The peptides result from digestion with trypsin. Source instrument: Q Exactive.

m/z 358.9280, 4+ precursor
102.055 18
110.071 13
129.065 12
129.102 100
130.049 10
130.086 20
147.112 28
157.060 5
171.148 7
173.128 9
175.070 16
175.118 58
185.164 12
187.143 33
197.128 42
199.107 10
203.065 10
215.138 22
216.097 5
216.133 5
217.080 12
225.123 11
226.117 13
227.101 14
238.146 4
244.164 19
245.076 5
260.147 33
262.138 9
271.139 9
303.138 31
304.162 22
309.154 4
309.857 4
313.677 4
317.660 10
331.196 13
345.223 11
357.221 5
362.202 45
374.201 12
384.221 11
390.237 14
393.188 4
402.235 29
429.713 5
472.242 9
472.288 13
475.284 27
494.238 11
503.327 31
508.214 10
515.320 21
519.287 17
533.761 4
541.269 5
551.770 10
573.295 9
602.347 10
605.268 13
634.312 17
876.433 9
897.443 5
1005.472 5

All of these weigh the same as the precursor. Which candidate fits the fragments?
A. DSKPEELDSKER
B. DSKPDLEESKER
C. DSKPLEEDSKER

(A)
Matching b and y ions: 11 for A, 8 for B and 9 for C.

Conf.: 99%
Annotation: 175.118 y1+, 260.147 y4++, 304.162 y2+, 102.055 immonium E, 519.287 y4+, 634.312 y5+, 175.070 a2+, 374.201 y6++, 494.238 y8-H2O++, 317.660 y5++, 551.770 y9++, 203.065 b2+, 876.433 y7+, 429.713 y7-H2O++, 1005.472 y8+